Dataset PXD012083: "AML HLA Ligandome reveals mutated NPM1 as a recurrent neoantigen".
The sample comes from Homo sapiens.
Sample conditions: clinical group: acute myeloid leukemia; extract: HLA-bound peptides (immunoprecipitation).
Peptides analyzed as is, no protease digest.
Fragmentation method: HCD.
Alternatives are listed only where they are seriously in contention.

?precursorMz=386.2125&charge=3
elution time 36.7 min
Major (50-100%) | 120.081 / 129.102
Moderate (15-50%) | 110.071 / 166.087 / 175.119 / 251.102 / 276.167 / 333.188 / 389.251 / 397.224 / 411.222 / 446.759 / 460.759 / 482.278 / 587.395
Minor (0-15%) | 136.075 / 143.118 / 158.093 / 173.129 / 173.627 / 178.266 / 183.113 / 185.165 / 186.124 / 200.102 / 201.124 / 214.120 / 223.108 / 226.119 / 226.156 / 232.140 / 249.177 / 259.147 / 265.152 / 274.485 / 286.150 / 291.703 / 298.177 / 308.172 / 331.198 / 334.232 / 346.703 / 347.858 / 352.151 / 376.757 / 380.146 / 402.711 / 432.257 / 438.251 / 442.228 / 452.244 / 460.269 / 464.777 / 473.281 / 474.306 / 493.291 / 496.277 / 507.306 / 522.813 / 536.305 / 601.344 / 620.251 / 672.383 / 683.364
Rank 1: ERIHREVAF
Confidence: 0.98
PTMs: none
Formula: C51H81N17O14
Error: +0.7 ppm
Explained intensity: 32%
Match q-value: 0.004
Protein: U3 small nucleolar RNA-associated protein 14 homolog A (UTP14A, Q9BVJ6)
Location: 126-134
Observed mass: 1155.616 Da
Identified fragments:
166.087 → y1 +F
286.150 → b2 +ER
346.703 → b5^2 +IHR
411.222 → b6^2 +E
460.759 → b7^2 +V
496.277 → b8^2 +A
402.711 → b6-NH3^2
452.244 → b7-NH3^2
110.071 → immonium H
120.081 → immonium F